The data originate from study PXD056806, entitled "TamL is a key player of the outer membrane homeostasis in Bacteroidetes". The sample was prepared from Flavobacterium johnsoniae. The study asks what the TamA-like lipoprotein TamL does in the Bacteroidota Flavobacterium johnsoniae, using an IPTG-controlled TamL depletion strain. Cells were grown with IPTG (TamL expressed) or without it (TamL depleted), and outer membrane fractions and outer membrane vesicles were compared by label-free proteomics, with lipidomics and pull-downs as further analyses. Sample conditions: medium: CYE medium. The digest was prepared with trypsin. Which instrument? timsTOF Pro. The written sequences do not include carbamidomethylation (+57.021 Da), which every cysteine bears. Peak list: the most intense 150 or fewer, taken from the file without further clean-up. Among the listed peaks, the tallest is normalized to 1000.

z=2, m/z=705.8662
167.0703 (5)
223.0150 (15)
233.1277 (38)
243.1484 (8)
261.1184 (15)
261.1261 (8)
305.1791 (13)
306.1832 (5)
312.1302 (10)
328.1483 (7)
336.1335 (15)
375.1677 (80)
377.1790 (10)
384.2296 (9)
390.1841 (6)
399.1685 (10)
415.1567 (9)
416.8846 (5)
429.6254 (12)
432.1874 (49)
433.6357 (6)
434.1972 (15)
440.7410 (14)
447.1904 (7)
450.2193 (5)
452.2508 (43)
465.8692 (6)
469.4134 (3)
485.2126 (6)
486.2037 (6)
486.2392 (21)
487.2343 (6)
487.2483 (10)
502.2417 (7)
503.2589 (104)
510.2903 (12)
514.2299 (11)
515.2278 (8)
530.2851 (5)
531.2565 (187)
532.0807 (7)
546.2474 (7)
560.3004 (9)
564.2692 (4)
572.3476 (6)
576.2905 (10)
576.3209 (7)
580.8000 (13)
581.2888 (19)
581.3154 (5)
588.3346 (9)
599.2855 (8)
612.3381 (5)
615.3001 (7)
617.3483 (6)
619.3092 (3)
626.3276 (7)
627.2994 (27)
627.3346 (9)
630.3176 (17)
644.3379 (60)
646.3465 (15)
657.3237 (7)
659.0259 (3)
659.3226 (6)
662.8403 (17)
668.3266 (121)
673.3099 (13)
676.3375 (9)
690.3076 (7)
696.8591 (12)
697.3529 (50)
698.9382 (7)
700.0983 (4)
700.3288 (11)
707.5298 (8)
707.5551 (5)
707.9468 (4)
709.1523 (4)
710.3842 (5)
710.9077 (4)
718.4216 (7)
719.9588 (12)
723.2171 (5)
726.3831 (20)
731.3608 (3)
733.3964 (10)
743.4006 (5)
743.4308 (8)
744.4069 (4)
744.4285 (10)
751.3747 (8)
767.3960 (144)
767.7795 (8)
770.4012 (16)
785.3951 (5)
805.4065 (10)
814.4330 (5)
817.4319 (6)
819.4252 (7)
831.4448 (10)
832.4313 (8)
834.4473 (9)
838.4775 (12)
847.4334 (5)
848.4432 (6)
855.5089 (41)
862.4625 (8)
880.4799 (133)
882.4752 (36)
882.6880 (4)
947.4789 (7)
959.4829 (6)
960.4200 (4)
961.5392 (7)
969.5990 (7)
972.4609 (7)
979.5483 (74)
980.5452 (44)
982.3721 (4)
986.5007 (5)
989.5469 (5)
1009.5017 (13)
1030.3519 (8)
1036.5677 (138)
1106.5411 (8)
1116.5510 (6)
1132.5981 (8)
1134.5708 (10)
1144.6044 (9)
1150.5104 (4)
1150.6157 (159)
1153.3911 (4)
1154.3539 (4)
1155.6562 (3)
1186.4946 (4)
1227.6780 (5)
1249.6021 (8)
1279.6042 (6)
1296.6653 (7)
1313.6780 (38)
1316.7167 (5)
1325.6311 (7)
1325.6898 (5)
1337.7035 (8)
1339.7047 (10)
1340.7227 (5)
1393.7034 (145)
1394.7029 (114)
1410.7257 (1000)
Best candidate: PYNGVIVSEFTGK
Probability correct: 0.99
Modifications: none
Calculated mass: 1409.7191 Da
Cleavages seen: 10 of 12
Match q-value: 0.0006
Protein: DNA-directed RNA polymerase subunit beta' (rpoC, A5FIJ4)
Residues: 1042-1054
Organism: Flavobacterium johnsoniae
Peptide ends: one end was not made by the enzyme
Peak annotations: precursor = 1410.73; b5 = 531.26; y11 = 1150.62; y7 = 767.40; y10 = 1036.57; y8 = 880.48; y6 = 668.33; a5 = 503.26; b3 = 375.17; y9 = 979.55; b6 = 644.34; precursor-17^2 = 697.35; b4 = 432.19; y9 iso1 = 980.55; y4 = 452.25; a2 = 233.13; y12 = 1313.68; b7-17 = 726.38; y5 = 581.29; b2 = 261.12; y8^2 = 440.74; y3 = 305.18; precursor-18^2 = 696.86; b5-17 = 514.23; b4-17 = 415.16; y11-18 = 1132.60; b10 = 1106.54; y8-18 = 862.46; y9-18 = 961.54; y12-17 = 1296.67; b6-18 = 626.33; b9 = 959.48; b7 = 743.40; y3 iso1 = 306.18; b7 iso1 = 744.41; y5-17 = 564.27